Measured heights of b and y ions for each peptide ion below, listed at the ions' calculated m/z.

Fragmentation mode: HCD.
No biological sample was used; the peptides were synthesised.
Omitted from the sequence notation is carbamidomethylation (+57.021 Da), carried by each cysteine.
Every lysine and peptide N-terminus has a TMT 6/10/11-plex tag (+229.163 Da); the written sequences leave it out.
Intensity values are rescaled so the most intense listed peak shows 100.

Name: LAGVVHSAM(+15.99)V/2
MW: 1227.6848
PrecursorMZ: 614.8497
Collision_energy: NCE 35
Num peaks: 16
118.086 2 y1
265.122 15 y2
336.159 5 y3
343.254 10 b1
403.758 62 b6^2+
414.291 6 b2
423.191 2 y4
447.274 54 b7^2+
471.313 12 b3
482.793 29 b8^2+
556.310 26 b9^2+
560.250 8 y5
570.381 59 b4
669.450 100 b5
806.509 15 b6
893.541 5 b7

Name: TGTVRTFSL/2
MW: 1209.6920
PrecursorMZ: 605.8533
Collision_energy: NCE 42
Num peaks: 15
132.102 23 y1
219.134 51 y2
331.218 23 b1
366.202 3 y3
372.732 38 b5^2+
388.239 18 b2
423.256 10 b6^2+
489.287 100 b3
496.790 13 b7^2+
540.306 23 b8^2+
588.355 59 b4
623.351 8 y5
722.420 8 y6
823.467 5 y7
880.489 23 y8

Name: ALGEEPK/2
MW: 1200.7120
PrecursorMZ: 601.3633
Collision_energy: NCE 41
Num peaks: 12
301.207 50 b1
376.276 17 y1
414.291 23 b2
471.313 9 b3
473.328 100 y2
600.355 33 b4
602.371 11 y3
729.398 45 b5
731.414 3 y4
788.435 22 y5
826.451 2 b6
901.519 17 y6

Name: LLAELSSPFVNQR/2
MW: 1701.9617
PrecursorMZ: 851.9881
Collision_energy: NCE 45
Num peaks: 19
175.119 43 y1
303.178 12 y2
343.254 100 b1
417.220 11 y3
456.338 56 b2
516.289 7 y4
527.375 42 b3
656.418 75 b4
663.357 2 y5
760.410 15 y6
769.502 17 b5
847.442 5 y7
856.534 12 b6
934.474 6 y8
943.566 6 b7
1047.558 9 y9
1176.601 3 y10
1247.638 5 y11
1360.722 3 y12

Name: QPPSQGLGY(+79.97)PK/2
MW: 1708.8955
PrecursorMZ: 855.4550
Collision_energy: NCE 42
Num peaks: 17
358.229 92 b1
376.276 17 y1
455.282 10 b2
473.328 100 y2
628.318 4 y9^2+
639.366 3 b4
676.844 16 y10^2+
716.358 6 y3
767.425 3 b5
773.380 21 y4
824.446 4 b6
886.464 5 y5
937.530 3 b7
943.485 11 y6
994.552 4 b8
1158.576 5 y8
1352.681 5 y10

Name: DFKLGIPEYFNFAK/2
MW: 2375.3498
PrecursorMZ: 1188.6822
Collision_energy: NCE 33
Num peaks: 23
345.197 22 b1
376.276 93 y1
447.313 43 y2
492.266 6 b2
594.381 23 y3
708.424 21 y4
761.440 7 b9^2+
834.974 3 b10^2+
849.523 46 b3
855.493 16 y5
891.995 12 b11^2+
943.053 10 y12^2+
962.608 25 b4
1001.048 6 b13^2+
1016.587 48 y13^2+
1018.556 17 y6
1019.629 57 b5
1132.713 73 b6
1244.651 100 y8
1358.808 10 b8
1414.757 20 y10
1521.872 5 b9
1527.841 10 y11

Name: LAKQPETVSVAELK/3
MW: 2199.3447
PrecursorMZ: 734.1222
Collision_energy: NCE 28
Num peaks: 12
376.276 50 y1
450.308 100 b4^2+
563.355 100 b6^2+
613.879 50 b7^2+
618.402 50 y3
663.413 100 b8^2+
689.440 100 y4
706.929 100 b9^2+
756.464 100 b10^2+
791.982 50 b11^2+
856.503 50 b12^2+
875.540 50 y6